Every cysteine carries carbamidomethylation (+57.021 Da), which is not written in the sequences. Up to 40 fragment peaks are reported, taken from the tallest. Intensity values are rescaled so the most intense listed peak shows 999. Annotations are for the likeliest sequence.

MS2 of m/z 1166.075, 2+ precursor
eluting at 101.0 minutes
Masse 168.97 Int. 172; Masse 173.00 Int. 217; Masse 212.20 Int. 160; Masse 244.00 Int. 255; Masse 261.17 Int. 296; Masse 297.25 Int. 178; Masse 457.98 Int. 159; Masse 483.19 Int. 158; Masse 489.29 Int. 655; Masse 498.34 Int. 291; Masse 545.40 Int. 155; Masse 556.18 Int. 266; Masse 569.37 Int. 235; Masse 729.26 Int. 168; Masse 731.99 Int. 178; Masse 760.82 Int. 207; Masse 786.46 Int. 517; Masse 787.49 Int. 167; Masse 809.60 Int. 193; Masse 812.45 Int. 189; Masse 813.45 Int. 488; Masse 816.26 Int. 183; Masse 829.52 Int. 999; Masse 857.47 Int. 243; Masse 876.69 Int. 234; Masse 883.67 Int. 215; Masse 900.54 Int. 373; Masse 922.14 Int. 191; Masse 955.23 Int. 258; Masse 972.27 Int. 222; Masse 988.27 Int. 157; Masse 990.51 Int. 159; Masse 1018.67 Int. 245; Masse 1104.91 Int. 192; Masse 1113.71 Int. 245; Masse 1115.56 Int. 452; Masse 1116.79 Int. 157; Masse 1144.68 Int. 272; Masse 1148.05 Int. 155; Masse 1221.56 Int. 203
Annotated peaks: 489.29 = y5; 813.45 = y9; 1115.56 = y13; 261.17 = y2-NH3; 569.37 = a7; 1018.67 = a11
Proposed sequence: GGIGQALGNMFGLGGGMPGGLPGGMK
ID confidence: about even
Close rivals: n/a
Neutral mass: 2330.135 Da

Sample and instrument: Material from Methylorubrum extorquens PA1 was analysed. Cleaved with trypsin. Acquisition details: instrument Orbitrap Fusion, fragmentation HCD. Fragment tolerance: 0.5 m/z.